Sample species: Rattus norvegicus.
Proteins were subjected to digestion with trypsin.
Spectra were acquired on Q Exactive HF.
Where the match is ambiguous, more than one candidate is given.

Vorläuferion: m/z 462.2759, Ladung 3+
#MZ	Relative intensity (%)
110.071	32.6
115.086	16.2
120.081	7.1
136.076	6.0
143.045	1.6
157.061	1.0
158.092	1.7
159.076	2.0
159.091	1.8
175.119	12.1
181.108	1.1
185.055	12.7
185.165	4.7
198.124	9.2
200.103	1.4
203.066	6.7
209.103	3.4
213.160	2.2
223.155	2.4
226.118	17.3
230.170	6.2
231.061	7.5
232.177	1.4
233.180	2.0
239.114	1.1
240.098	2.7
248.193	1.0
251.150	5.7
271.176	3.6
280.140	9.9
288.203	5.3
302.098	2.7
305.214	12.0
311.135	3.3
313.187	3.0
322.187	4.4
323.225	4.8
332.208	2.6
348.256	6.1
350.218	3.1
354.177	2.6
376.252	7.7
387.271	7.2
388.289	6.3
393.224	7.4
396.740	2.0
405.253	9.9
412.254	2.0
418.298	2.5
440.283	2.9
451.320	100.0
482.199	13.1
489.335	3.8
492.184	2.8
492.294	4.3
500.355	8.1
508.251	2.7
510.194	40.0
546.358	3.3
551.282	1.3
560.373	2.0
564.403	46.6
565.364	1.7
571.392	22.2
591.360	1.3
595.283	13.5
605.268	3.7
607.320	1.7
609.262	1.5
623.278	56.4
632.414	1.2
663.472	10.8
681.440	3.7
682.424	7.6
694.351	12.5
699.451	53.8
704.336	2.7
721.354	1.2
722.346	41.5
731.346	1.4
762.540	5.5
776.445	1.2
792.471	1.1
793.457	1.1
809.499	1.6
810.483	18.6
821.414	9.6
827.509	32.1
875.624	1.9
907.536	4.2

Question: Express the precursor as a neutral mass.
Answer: Result 1383.806 Da; calc: (m/z − 1.00728) × 3.

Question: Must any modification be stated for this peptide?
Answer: Yes, it is modified: a TMTpro tag on K10.

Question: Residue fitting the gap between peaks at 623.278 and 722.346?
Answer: The distance between the peaks is 99.068, which fits the residue mass of valine (V), 99.068.

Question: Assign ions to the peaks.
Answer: y1 = 451.320, y2 = 564.403, y3 = 663.472, y4 = 762.540, y5 = 875.624, b2 = 231.061, b3 = 302.098, b5 = 510.194, b6 = 623.278, b7 = 722.346, b8 = 821.414, b5-H2O = 492.184, b6-H2O = 605.268, b7-H2O = 704.336, a2 = 203.066, a5 = 482.199, a6 = 595.283, a7 = 694.351, int AH-CO = 181.108, int LV-CO = 185.165, int AH = 209.103, int LV = 213.160, int HL-CO = 223.155, int HL = 251.150, int AAH = 280.140, int AHL = 322.187, int HLV = 350.218, int AAHL = 393.224, imm(H) = 110.071, tag ion = 305.214

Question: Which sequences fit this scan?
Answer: DDAAHLVVLK[+304.2071]
Confidence in the match: 99%

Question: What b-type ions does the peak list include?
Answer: b2, b3, b5, b6, b7 and b8.

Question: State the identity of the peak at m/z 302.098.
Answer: It is b3 at m/z 302.098: the first 3 residues (DDA), charge 1+.